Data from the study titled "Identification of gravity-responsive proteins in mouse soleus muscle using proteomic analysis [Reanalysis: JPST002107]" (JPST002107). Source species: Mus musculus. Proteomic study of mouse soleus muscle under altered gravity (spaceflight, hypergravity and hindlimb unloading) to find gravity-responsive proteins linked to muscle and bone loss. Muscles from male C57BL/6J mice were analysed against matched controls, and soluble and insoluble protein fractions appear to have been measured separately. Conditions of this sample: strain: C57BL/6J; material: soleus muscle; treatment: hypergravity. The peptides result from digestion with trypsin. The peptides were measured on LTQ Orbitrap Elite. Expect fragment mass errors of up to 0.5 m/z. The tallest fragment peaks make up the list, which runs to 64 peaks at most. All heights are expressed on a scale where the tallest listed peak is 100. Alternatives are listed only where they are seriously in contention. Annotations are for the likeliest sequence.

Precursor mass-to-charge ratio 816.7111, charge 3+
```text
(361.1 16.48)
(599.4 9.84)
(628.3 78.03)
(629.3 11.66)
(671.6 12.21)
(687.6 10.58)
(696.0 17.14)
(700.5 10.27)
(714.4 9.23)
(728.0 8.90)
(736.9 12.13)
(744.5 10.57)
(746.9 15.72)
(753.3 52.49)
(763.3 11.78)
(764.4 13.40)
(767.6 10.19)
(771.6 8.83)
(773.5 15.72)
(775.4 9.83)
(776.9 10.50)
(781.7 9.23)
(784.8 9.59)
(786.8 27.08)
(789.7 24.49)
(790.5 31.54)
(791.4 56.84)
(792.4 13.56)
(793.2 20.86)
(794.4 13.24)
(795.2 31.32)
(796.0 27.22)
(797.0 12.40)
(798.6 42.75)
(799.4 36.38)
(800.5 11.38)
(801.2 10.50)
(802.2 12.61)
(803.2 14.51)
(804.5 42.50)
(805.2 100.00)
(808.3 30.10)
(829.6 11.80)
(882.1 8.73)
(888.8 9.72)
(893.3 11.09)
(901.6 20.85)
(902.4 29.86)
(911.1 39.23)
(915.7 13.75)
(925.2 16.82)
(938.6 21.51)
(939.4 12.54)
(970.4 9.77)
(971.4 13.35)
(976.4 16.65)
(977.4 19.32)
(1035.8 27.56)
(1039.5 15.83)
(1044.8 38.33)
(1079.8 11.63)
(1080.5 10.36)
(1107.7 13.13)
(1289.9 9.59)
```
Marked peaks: 361.1 (y3), 628.3 (y6), 791.4 (y7), 938.6 (y8), 1039.5 (y9), 599.4 (y11++), 671.6 (y13++), 736.9 (y14++), 763.3 (b6), 976.4 (b8), 829.6 (b15++), 911.1 (b16++), 1044.8 (b19++), 746.9 (b14-H2O++), 629.3 (y6 M+1), 792.4 (y7 M+1), 939.4 (y8 M+1)
Candidate: K[Carboxymethyl]DLYANNVMSGGTTM[Oxidation]YPGIADR (confidence 0.65)